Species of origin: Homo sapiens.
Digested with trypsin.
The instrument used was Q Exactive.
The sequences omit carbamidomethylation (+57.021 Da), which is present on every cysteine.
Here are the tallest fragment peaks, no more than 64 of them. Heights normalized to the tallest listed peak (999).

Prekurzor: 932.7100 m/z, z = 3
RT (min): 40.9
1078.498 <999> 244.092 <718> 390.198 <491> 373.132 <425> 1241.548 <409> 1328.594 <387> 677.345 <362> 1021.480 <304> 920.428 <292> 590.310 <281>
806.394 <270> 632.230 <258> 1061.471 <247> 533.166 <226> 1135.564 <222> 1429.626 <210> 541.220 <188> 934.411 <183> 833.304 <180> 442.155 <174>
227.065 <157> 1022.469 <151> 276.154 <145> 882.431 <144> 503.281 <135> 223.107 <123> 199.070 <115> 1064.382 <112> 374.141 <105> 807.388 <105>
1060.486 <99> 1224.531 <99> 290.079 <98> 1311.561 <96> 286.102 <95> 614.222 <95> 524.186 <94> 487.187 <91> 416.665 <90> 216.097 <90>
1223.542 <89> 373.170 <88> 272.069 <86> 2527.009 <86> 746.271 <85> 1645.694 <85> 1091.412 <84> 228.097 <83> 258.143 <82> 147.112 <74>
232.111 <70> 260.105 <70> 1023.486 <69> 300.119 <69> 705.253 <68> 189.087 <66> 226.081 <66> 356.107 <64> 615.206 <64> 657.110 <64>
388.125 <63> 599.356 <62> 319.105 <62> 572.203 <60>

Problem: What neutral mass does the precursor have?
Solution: It is 2795.108 Da, since (m/z − 1.00728) × 3 gives that value.

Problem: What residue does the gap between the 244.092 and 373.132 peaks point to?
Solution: The gap equals 129.040 and corresponds to glutamate (E), which has a residue mass of 129.043.

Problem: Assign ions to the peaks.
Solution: y1 147.112, int. TS 189.087, a2 216.097, b2-H2O 226.081, b2-NH3 227.065, int. CV-CO 232.111, b2 244.092, y2-H2O 258.143, int. CV 260.105, int. EC-H2O 272.069, y2 276.154, int. EC 290.079, int. SCA 319.105, b3-NH3 356.107, b3 373.132, y3-NH3 373.170, y3 390.198, y4 503.281, b4 533.166, y5 590.310, b5-H2O 614.222, b5-NH3 615.206, b5 632.230, y6 677.345, b6 746.271, y7 806.394, b7 833.304, y8 920.428, y9 1021.480, y10-H2O 1060.486, y10-NH3 1061.471, b9 1064.382, y10 1078.498, y11-H2O 1223.542, y11-NH3 1224.531, y11 1241.548, y12-NH3 1311.561, y12 1328.594, y13 1429.626, y15 1645.694

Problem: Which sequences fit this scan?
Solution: DQECVNSCASSETSYGTNESSLNEK
Reliability: very strong
Other contenders: none

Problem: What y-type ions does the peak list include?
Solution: y1, y2, y3, y4, y5, y6, y7, y8, y9, y10, y11, y12, y13 and y15.

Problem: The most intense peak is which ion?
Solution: Identity of m/z 1078.498: y10 - the last 10 residues (GTNESSLNEK), charge 1+.